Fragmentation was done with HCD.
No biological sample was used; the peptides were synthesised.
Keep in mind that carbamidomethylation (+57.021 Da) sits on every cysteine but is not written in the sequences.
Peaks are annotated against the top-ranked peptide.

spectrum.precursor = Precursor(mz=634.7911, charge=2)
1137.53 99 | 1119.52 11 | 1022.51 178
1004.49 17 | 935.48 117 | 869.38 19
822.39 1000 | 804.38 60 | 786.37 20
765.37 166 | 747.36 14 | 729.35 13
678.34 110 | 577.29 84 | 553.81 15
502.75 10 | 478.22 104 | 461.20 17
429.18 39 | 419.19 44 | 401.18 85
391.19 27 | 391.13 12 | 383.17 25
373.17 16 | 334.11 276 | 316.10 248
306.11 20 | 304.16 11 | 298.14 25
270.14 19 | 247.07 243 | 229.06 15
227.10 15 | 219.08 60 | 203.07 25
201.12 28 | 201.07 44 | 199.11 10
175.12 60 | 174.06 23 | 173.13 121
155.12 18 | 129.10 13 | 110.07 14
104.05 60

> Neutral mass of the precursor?
By the relation M = (m/z − 1.00728) × 2, M is 1267.568 Da.

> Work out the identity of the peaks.
175.12 y1 +R, 304.16 y2 +E, 391.19 y3 +S, 478.22 y4 +S, 577.29 y5 +V, 678.34 y6 +T, 765.37 y7 +S, 822.39 y8 +G, 935.48 y9 +I, 1022.51 y10 +S, 1137.53 y11 +D, 247.07 b2 +MD, 334.11 b3 +S, 461.20 y4-NH3, 747.36 y7-H2O, 804.38 y8-H2O, 1004.49 y10-H2O, 502.75 y10-H2O++, 1119.52 y11-H2O, 229.06 b2-H2O, 316.10 b3-H2O, 429.18 b4-H2O, 219.08 a2, 306.11 a3, 173.13 int(SI-CO), 201.12 int(SI), 203.07 int(DS), 373.17 int(DSIG), 104.05 imm M

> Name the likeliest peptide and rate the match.
MDSIGSTVSSER
Match confidence: 0.99
Lower-ranked matches: none in contention